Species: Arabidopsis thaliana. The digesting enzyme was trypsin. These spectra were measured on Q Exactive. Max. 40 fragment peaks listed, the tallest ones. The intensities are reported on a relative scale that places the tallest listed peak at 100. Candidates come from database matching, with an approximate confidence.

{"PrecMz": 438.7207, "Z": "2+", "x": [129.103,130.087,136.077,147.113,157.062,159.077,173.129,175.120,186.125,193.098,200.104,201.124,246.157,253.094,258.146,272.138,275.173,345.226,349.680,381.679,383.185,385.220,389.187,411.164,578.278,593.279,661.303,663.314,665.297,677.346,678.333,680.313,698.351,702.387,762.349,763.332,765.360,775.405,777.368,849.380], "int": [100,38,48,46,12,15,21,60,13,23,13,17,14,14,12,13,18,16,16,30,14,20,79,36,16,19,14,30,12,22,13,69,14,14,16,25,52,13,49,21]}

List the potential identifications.
1) VPSTESEK - 99%

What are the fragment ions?
- y1-H2O, 129.103
- y1-NH3, 130.087
- y1, 147.113
- y2-H2O, 258.146
- y7 2+, 389.187
- y5, 593.279
- y6, 680.313
- y7, 777.368

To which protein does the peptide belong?
Similarity to heat shock protein (Q9FND5), residues 758 to 765 (shared; other genes: 5).

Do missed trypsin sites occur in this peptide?
None present.

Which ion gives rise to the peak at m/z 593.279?
The peak at m/z 593.279 belongs to y5, i.e. the last 5 residues (TESEK), charge 1+.

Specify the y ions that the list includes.
y1, y5, y6 and y7.